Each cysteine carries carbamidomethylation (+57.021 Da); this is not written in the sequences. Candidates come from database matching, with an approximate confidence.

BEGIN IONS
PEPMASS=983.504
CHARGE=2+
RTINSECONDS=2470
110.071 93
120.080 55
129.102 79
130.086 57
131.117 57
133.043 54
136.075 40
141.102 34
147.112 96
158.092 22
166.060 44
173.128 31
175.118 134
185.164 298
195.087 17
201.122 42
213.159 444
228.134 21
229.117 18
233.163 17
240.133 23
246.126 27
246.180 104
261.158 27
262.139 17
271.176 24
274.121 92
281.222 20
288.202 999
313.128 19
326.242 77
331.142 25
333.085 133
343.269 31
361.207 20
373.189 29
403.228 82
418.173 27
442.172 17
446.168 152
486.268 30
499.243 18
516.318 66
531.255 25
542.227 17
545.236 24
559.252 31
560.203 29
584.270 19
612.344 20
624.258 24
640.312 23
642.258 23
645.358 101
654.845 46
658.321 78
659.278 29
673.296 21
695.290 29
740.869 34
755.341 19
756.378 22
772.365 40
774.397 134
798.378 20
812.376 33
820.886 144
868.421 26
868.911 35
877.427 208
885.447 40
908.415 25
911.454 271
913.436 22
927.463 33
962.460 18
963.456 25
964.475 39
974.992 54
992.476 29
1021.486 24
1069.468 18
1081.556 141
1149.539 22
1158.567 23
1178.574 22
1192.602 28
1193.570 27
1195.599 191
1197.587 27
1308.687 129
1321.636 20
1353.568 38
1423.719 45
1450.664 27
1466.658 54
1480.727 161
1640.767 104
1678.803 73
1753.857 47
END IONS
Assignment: LVLCGDLNVAHEEIDLR
Confidence: 99%
Backbone bonds with an ion: 14 of 16 | Neutral mass: 1964.993 Da
Fragment ions: 175.118 y1 +R; 288.202 y2 +L; 403.228 y3 +D; 516.318 y4 +I; 645.358 y5 +E; 774.397 y6 +E; 911.454 y7 +H; 1081.556 y9 +VA; 1195.599 y10 +N; 1308.687 y11 +L; 654.845 y11²⁺; 1423.719 y12 +D; 1480.727 y13 +G; 740.869 y13²⁺; 1640.767 y14 +C; 820.886 y14²⁺; 1753.857 y15 +L; 877.427 y15²⁺; 213.159 b2 +LV; 326.242 b3 +L; 486.268 b4 +C; 658.321 b6 +GD; 885.447 b8 +LN; 1192.602 b11 +VAH; 1678.803 b15; 158.092 y1-NH3; 271.176 y2-NH3; 756.378 y6-H2O; 964.475 y8-H2O; 1178.574 y10-NH3; 812.376 y14-NH3²⁺; 868.911 y15-NH3²⁺; 640.312 b6-H2O; 868.421 b8-NH3; 185.164 a2; 974.992 p-NH3²⁺; 201.122 internal DL-CO; 228.134 internal LN; 229.117 internal DL; 246.126 internal LC-CO; 274.121 internal LC; 331.142 internal LCG; 333.085 internal CGD; 373.189 internal VLC; 446.168 internal LCGD; 110.071 imm. H; 133.043 imm. C(cam)

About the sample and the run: Source species: Homo sapiens. Sample conditions: run type: fraction series; strain: HCCLM3; material: cells; health: hepatocellular carcinoma; method: Q Exactive, data-dependent LC-MS/MS. Peptides were fragmented with HCD.